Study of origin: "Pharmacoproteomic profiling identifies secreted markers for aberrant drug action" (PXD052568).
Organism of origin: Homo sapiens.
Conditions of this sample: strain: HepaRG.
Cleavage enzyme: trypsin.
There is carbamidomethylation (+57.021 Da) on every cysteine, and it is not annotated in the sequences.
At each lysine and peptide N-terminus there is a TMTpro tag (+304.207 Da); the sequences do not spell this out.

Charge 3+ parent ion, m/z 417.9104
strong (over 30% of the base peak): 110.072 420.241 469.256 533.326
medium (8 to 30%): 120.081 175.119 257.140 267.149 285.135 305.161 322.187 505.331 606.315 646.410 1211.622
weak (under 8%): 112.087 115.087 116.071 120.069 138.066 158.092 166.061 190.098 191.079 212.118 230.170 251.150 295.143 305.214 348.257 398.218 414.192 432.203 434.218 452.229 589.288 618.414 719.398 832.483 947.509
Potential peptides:
#1 DIIHFFR, very strong
Formula: C54[13C]7H91N13[15N]2O13 | Mass error: -0.2 ppm | Explained intensity: 89% | Bonds covered: 6 of 6 | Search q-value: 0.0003 | Taxon: Homo sapiens
Ion assignments: 420.24 -> b1 | 110.07 -> imm H | 469.26 -> y3 | 533.33 -> b2 | 606.32 -> y4 | 175.12 -> y1 | 285.14 -> int(HF) | 120.08 -> imm F | 322.19 -> y2 | 257.14 -> int(HF-CO) | 505.33 -> a2 | 267.15 -> int(FF-CO) | 646.41 -> b3 | 305.16 -> y2-NH3 | 719.40 -> y5 | 158.09 -> y1-NH3 | 589.29 -> y4-NH3 | 251.15 -> int(IH) | 452.23 -> y3-NH3 | 295.14 -> int(FF) | 305.21 -> intact tag | 832.48 -> y6 | 618.41 -> a3 | 112.09 -> imm R-NH3 | 398.22 -> int(IHF) | 432.20 -> int(HFF)